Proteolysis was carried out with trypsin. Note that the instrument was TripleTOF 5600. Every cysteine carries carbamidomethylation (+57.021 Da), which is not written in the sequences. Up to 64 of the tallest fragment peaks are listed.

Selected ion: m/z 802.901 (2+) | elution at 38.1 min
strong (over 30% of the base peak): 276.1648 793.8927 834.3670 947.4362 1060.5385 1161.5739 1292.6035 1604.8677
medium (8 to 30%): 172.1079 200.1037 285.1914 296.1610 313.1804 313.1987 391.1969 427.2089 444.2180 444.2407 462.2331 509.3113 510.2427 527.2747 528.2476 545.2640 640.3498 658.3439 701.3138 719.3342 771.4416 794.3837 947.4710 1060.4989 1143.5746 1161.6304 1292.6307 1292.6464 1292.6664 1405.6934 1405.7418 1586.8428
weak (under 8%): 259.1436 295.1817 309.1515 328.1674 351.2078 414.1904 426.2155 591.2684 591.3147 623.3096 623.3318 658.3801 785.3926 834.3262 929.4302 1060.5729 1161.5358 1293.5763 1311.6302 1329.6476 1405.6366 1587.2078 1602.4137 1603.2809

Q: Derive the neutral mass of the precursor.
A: It is 1603.787 Da, since (m/z − 1.00728) × 2 gives that value.

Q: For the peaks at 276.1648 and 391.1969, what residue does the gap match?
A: They sit 115.0321 apart, and that matches aspartate (D) (residue mass 115.0269).

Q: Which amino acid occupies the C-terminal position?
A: Arginine, R.

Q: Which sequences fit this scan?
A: QAIMTILDQEADTR - almost certain

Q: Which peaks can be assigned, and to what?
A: a2 at 172.1079, b2 at 200.1037, y2-NH3 at 259.1436, y2 at 276.1648, a3 at 285.1914, b3-H2O at 295.1817, b3-NH3 at 296.1610, y3 at 391.1969, b4-H2O at 426.2155, b4-NH3 at 427.2089, y4-H2O at 444.2180, y4 at 462.2331, b5-H2O at 527.2747, b5-NH3 at 528.2476, y5 at 591.2684, b6-H2O at 640.3498, y6-H2O at 701.3138, y6 at 719.3342, b7 at 771.4416, parent-H2O 2+ at 793.8927, parent-NH3 2+ at 794.3837, y7 at 834.3670, y8-H2O at 929.4302, y8 at 947.4362, y9 at 1060.5385, b10 at 1143.5746, y10 at 1161.5739, y11 at 1292.6035, b12-H2O at 1311.6302, b12 at 1329.6476, y12 at 1405.6934

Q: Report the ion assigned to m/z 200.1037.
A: Ion: b2. m/z: 200.1037. Corresponds to the first 2 residues (QA), charge 1+.

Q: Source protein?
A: Meprin A subunit alpha (Mep1a, P28825), residues 506 to 519.